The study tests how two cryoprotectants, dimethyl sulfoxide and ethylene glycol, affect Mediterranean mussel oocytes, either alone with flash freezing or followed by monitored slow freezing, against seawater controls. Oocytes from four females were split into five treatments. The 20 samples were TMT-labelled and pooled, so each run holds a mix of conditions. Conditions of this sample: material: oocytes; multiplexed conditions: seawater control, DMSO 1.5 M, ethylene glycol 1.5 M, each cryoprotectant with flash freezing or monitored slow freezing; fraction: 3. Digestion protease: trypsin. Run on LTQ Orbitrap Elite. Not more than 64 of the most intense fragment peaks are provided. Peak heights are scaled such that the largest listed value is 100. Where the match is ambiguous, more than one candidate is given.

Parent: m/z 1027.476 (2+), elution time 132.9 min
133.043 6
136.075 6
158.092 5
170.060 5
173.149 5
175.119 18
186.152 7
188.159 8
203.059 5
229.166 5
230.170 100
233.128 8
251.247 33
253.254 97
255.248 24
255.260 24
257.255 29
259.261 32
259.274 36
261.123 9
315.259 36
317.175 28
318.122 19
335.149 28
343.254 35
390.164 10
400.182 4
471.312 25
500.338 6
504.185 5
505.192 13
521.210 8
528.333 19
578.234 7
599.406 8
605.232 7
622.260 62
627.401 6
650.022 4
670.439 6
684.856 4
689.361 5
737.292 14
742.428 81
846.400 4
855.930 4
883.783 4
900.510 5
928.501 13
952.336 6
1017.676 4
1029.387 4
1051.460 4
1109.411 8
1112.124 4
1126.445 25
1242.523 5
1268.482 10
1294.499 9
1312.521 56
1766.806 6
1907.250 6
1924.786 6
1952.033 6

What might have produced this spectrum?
{"[TMT6plex]-IQGVDWPYEDTGEC[Carbamidomethyl]R": "99%"}

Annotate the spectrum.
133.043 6 imm C(cam)
136.075 6 imm Y
158.092 5 y1-NH3
170.060 5 ?
173.149 5 ?
175.119 18 y1
186.152 7 ?
188.159 8 ?
203.059 5 ?
229.166 5 ?
230.170 100 intact tag
233.128 8 int PY-CO
251.247 33 ?
253.254 97 ?
255.248 24 ?
255.260 24 ?
257.255 29 ?
259.261 32 ?
259.274 36 ?
261.123 9 int PY
315.259 36 a1
317.175 28 ?
318.122 19 y2-NH3
335.149 28 y2
343.254 35 b1
390.164 10 int PYE
400.182 4 int QGVD
471.312 25 b2
500.338 6 a3
504.185 5 y4-NH3
505.192 13 int PYED
521.210 8 y4
528.333 19 b3
578.234 7 ?
599.406 8 a4
605.232 7 y5-NH3
622.260 62 y5
627.401 6 b4
650.022 4 ?
670.439 6 ?
684.856 4 ?
689.361 5 ?
737.292 14 y6
742.428 81 b5
846.400 4 ?
855.930 4 ?
883.783 4 ?
900.510 5 a6
928.501 13 b6
952.336 6 ?
1017.676 4 ?
1029.387 4 y8
1051.460 4 ?
1109.411 8 y9-NH3
1112.124 4 ?
1126.445 25 y9
1242.523 5 ?
1268.482 10 ?
1294.499 9 ?
1312.521 56 y10
1766.806 6 ?
1907.250 6 ?
1924.786 6 ?
1952.033 6 ?

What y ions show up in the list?
y1, y2, y4, y5, y6, y8, y9 and y10.

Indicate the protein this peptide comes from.
Multifunctional protein CAD (MGAL_10B027327, A0A8B6FPV1), residues 603 to 617.